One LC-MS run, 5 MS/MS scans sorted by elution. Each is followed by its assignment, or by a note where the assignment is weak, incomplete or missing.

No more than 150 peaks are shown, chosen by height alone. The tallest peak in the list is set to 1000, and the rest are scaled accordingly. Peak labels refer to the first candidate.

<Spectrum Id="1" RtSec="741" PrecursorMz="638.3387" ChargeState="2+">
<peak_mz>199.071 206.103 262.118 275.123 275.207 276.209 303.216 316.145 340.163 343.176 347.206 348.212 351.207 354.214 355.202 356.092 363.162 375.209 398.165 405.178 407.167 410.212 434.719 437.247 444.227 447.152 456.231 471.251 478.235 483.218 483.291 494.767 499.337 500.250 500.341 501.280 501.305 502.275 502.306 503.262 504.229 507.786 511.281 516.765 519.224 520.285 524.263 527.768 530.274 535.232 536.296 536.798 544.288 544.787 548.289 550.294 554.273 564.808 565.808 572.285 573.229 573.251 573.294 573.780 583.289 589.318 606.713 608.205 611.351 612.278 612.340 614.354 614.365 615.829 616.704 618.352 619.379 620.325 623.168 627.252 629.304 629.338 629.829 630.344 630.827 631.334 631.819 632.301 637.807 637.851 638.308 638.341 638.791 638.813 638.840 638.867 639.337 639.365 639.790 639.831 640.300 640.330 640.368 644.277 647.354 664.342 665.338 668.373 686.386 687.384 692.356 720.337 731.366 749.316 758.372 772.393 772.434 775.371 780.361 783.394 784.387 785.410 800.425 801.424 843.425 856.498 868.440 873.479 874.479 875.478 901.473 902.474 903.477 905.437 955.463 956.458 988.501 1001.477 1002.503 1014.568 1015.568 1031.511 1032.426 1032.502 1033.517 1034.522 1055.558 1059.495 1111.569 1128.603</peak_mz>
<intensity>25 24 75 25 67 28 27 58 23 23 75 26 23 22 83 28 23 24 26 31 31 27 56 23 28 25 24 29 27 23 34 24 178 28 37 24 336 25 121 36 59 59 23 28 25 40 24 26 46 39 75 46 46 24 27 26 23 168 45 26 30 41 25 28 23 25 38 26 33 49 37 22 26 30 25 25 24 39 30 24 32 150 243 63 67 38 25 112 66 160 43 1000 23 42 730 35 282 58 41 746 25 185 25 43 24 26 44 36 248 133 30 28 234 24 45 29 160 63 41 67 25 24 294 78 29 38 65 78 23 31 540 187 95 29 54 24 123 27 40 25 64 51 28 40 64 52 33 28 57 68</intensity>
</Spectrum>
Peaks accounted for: -
Assignment: no reliable match
Measured neutral mass: 1274.663 Da

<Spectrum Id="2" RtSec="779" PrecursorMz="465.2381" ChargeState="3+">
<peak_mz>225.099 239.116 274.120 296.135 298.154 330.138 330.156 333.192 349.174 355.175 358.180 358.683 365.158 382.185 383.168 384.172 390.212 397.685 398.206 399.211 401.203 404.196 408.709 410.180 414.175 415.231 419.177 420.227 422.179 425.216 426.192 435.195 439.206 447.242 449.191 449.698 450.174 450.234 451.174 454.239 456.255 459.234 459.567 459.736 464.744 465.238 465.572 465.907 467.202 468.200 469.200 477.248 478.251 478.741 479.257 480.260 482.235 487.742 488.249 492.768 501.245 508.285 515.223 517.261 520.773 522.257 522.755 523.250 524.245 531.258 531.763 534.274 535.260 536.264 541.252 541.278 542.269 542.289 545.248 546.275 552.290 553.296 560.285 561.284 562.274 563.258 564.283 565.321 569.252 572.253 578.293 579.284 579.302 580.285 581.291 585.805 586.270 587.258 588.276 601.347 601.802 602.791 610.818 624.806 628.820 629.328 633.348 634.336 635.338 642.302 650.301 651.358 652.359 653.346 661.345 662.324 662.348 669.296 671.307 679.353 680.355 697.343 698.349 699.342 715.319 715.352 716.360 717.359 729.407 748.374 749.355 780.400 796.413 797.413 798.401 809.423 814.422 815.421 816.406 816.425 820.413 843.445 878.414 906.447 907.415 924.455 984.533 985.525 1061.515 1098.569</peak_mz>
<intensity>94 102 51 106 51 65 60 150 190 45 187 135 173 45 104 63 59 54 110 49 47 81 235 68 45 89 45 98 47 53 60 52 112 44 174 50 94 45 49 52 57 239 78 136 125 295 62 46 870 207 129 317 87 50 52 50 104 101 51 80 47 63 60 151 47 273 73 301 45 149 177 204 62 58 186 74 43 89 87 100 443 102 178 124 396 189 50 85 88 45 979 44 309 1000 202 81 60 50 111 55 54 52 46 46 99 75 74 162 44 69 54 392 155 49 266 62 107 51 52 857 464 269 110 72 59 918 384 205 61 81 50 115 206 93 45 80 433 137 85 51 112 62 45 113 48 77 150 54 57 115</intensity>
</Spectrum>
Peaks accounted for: [(225.099, "b2"), (239.116, "internal HT"), (274.120, "internal SW"), (296.135, "b3"), (333.192, "y2"), (349.174, "y6-H2O^2+"), (358.180, "y6^2+"), (358.683, "y6^2+ iso1"), (382.185, "a4"), (383.168, "internal HTGS"), (408.709, "b8^2+"), (410.180, "b4"), (420.227, "y3"), (439.206, "a5"), (449.191, "b5-H2O"), (450.174, "b5-NH3"), (450.234, "b9-H2O^2+"), (451.174, "b5-NH3 iso1"), (459.234, "b9^2+"), (459.736, "b9^2+ iso1"), (465.238, "prec^3+"), (465.572, "prec^3+ iso1"), (465.907, "prec^3+ iso2"), (467.202, "b5"), (477.248, "y4"), (478.251, "y4 iso1"), (478.741, "b10-H2O^2+"), (479.257, "y4 iso2"), (487.742, "b10^2+"), (488.249, "b10^2+ iso1"), (492.768, "y9^2+"), (522.257, "b11-H2O^2+"), (522.755, "b11-H2O^2+ iso1"), (531.258, "b11^2+"), (531.763, "b11^2+ iso1"), (541.278, "y10-NH3^2+"), (552.290, "a6"), (553.296, "a6 iso1"), (560.285, "y5-H2O"), (561.284, "y5-H2O iso1"), (562.274, "b6-H2O"), (563.258, "b6-NH3"), (578.293, "y5"), (579.302, "y5 iso1"), (580.285, "b6"), (581.291, "b6 iso1"), (651.358, "a7"), (652.359, "a7 iso1"), (661.345, "b7-H2O"), (662.324, "b7-NH3"), (662.348, "b7-H2O iso1"), (679.353, "b7"), (680.355, "b7 iso1"), (697.343, "y6-H2O"), (698.349, "y6-H2O iso1"), (715.352, "y6"), (716.360, "y6 iso1"), (717.359, "y6 iso2"), (796.413, "y7-H2O"), (797.413, "y7-H2O iso1"), (798.401, "b8-H2O"), (814.422, "y7"), (815.421, "y7 iso1"), (816.406, "b8"), (816.425, "y7 iso2"), (984.533, "y9"), (1061.515, "b11"), (1098.569, "y10")]
Assignment: H(+15.99)AANGLVHTGSWK, probability 70%
Measured neutral mass: 1392.692 Da

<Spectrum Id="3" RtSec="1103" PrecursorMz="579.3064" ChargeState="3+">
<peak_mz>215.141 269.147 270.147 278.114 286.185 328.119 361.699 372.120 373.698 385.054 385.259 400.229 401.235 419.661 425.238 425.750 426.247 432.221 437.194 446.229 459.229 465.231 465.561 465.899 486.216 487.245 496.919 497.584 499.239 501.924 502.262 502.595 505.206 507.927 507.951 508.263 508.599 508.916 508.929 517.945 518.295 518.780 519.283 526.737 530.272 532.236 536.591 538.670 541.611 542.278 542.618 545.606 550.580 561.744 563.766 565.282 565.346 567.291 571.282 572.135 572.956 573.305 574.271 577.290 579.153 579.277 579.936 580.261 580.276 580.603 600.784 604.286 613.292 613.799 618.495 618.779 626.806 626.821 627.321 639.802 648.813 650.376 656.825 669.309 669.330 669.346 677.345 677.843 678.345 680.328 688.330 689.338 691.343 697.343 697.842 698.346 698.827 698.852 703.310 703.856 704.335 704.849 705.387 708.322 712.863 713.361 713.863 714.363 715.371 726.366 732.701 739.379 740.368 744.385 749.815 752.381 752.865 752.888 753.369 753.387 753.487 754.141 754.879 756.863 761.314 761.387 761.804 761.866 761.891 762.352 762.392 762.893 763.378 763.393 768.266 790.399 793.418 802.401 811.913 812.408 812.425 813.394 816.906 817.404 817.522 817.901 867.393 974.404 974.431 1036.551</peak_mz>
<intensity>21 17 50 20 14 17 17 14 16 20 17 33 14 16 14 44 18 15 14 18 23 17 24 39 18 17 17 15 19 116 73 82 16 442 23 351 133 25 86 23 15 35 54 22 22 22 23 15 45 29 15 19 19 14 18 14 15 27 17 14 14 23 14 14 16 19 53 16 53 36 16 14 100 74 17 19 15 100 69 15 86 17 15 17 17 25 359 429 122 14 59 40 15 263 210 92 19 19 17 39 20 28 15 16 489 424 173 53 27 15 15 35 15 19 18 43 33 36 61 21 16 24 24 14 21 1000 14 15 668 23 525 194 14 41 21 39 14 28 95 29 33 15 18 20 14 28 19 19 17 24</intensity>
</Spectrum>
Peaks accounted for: -
Assignment: no peptide assigned
Measured neutral mass: 1734.897 Da

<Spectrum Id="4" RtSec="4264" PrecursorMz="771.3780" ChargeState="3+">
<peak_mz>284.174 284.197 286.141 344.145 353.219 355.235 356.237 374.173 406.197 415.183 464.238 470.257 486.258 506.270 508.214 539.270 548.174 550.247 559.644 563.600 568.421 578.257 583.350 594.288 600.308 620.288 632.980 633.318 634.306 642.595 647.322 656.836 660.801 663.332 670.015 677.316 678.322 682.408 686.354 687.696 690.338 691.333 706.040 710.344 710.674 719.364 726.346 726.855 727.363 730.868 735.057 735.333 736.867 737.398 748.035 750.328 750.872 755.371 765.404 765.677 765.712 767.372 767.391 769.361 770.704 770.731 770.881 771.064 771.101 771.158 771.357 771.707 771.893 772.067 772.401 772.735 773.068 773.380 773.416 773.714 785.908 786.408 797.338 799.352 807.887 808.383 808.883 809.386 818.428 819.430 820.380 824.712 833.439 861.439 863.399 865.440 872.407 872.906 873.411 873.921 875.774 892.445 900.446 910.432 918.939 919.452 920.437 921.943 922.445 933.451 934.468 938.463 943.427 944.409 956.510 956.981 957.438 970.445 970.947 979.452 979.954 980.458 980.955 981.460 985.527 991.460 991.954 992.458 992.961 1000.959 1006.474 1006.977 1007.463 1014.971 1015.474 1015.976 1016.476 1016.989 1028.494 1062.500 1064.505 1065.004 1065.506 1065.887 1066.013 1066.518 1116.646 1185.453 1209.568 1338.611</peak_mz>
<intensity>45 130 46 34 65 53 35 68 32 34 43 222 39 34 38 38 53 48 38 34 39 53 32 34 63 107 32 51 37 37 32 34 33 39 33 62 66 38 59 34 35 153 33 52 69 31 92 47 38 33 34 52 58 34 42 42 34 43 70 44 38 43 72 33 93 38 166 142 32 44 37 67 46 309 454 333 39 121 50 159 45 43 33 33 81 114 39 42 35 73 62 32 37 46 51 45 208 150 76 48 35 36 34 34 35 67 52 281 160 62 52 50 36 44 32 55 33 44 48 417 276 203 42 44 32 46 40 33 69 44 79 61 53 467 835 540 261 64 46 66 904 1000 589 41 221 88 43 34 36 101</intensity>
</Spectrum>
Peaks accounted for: [(284.174, "y2"), (284.197, "b3"), (286.141, "internal VAD"), (344.145, "internal DVE"), (355.235, "b4"), (406.197, "internal EYL"), (415.183, "internal ADVE"), (470.257, "b5"), (633.318, "y4"), (660.801, "y9-H2O^2+"), (726.346, "y10^2+"), (765.712, "prec-NH3^3+"), (807.887, "y11^2+"), (808.383, "y11^2+ iso1"), (808.883, "y11^2+ iso2"), (809.386, "y11^2+ iso3"), (818.428, "y5"), (833.439, "a8"), (861.439, "b8"), (863.399, "y12-H2O^2+"), (872.407, "y12^2+"), (872.906, "y12^2+ iso1"), (873.411, "y12^2+ iso2"), (921.943, "b15^2+"), (922.445, "b15^2+ iso1"), (933.451, "y6"), (956.510, "b9-H2O"), (970.445, "y14-H2O^2+"), (970.947, "y14-H2O^2+ iso1"), (979.452, "y14^2+"), (979.954, "y14^2+ iso1"), (980.458, "y14^2+ iso2"), (980.955, "y14^2+ iso3"), (1006.474, "b16-NH3^2+"), (1006.977, "b16-NH3^2+ iso1"), (1014.971, "b16^2+"), (1015.474, "b16^2+ iso1"), (1015.976, "b16^2+ iso2"), (1016.476, "b16^2+ iso3"), (1062.500, "y7"), (1064.505, "y16^2+"), (1065.004, "y16^2+ iso1"), (1065.506, "y16^2+ iso2"), (1066.013, "y16^2+ iso3"), (1209.568, "y8"), (1338.611, "y9")]
Assignment: AIVADVEYLEFEDK(+57.02)YWHK, probability 70%
Measured neutral mass: 2311.112 Da

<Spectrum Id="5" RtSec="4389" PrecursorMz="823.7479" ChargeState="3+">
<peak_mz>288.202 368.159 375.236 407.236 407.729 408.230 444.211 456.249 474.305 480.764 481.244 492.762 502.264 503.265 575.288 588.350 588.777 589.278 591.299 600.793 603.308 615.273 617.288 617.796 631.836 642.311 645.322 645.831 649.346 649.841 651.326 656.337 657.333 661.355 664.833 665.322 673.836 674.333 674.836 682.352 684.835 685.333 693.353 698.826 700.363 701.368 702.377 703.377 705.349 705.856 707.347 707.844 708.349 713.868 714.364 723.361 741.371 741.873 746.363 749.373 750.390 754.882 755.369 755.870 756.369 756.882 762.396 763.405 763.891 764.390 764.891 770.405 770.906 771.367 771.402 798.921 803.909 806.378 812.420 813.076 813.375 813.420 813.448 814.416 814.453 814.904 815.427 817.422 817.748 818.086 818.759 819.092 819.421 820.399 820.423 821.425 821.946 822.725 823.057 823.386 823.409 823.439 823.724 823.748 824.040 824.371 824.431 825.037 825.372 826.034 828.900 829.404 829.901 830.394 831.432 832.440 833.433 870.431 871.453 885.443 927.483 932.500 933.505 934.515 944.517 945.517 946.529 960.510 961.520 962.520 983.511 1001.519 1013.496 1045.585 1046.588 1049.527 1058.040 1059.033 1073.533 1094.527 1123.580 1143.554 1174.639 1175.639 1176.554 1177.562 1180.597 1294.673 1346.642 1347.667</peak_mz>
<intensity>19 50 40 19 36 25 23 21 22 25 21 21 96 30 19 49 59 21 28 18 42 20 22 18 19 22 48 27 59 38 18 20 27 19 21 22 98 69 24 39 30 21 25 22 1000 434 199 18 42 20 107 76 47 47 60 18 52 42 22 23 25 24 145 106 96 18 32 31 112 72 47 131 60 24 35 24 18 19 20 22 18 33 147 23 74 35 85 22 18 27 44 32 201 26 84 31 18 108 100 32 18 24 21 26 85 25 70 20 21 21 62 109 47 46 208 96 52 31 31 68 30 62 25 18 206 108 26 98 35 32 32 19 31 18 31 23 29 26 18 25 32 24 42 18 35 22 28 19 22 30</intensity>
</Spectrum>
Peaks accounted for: [(368.159, "internal GYF"), (407.236, "y7^2+"), (456.249, "internal LVD(+14.02)N"), (480.764, "y8^2+"), (481.244, "internal IGYF"), (502.264, "y4"), (503.265, "y4 iso1"), (588.777, "b10^2+"), (589.278, "b10^2+ iso1"), (603.308, "y5"), (642.311, "b6"), (645.322, "b11^2+"), (664.833, "b12-H2O^2+"), (665.322, "b12-NH3^2+"), (673.836, "b12^2+"), (674.333, "b12^2+ iso1"), (674.836, "b12^2+ iso2"), (682.352, "y6-H2O"), (700.363, "y6"), (701.368, "y6 iso1"), (702.377, "y6 iso2"), (703.377, "y6 iso3"), (746.363, "b13-H2O^2+"), (755.369, "b13^2+"), (755.870, "b13^2+ iso1"), (756.369, "b13^2+ iso2"), (813.448, "y7"), (814.453, "y7 iso1"), (820.399, "b14-NH3^2+"), (823.748, "prec^3+"), (828.900, "b14^2+"), (829.404, "b14^2+ iso1"), (829.901, "b14^2+ iso2"), (885.443, "b15^2+"), (960.510, "y8"), (961.520, "y8 iso1"), (962.520, "y8 iso2"), (1013.496, "b9"), (1123.580, "y9"), (1176.554, "b10"), (1177.562, "b10 iso1"), (1180.597, "y10"), (1346.642, "b12")]
Assignment: ALVD(+14.02)NDNKEYIGYFLPTPETR, probability 35% or ALVDND(+14.02)NKEYIGYFLPTPETR, probability 35% or ALVDNDNKE(+14.02)YIGYFLPTPETR, probability 15%
Measured neutral mass: 2468.222 Da

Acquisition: Sample species: Adineta vaga. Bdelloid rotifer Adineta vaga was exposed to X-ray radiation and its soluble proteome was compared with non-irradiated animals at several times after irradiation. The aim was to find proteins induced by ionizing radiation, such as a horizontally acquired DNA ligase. The sample: material: whole animal soluble protein extract. Proteins were cut into peptides with trypsin. The instrument was timsTOF Pro.